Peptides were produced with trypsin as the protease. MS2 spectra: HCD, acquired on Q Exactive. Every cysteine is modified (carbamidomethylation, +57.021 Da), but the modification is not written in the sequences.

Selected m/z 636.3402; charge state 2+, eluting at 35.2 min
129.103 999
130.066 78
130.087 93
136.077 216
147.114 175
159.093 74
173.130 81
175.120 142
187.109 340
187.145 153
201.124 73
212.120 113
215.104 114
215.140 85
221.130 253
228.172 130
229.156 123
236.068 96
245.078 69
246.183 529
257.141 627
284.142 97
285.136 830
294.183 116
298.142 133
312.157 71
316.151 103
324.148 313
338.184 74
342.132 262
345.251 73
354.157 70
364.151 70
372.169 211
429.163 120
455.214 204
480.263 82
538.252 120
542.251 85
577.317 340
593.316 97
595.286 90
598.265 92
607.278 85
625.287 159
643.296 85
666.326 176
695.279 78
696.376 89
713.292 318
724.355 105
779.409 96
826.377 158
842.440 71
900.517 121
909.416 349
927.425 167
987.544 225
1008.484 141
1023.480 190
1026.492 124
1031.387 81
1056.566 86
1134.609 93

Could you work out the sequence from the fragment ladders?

For the precursor at m/z 636.3402 in charge state 2+, the neutral mass is 1270.666 Da.

y ladder, read from the C-terminal end, beginning with water plus a proton (19.018):
y2 246.183: +227.165 = possibly K + V
y3 345.251: +99.068 = V
y(n) 900.517: +555.266 = an unresolved gap
y(n) 987.544: +87.027 = S
y(n) 1134.609: +147.065 = F
Spacing between the final y ion and MH+: 137.06 = H

The b series goes from the N-terminus, and its starting value is a proton (1.007):
b2 285.136: +284.129 = possibly F + H
b3 372.169: +87.033 = S
b5 598.265: +226.096 = possibly E + P
b6 713.292: +115.027 = D
b7 826.377: +113.085 = L/I
b8 927.425: +101.048 = T
b9 1026.492: +99.067 = V
Delta (MH+ - H2O - last b): 227.17 = possibly K + V

These singly charged ions give only part of the sequence: HFS[226.096]DLTV[227.165]. Any L could be I.

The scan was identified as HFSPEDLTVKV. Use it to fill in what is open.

PE accounts for the 226.096 gap (calc. 226.095).
KV accounts for the 227.165 gap (calc. 227.163).
Its calculated mass is 1270.656 Da, and the precursor gives 1270.666.

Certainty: 99%
Peak identities:
int(TV-CO)	173.130
int(LT-CO)	187.145
int(TV)	201.124
int(LT)	215.140
y2-H2O	228.172
y2-NH3	229.156
int(ED)	245.078
y2	246.183
a2	257.141
b2	285.136
int(PED)	342.132
y3	345.251
b3-H2O	354.157
b3	372.169
int(SPED)	429.163
b8-H2O^2	455.214
b5	598.265
b6-H2O	695.279
b6	713.292
b7	826.377
y8	900.517
b8-H2O	909.416
b8	927.425
y9	987.544
b9-H2O	1008.484
b9	1026.492
y10	1134.609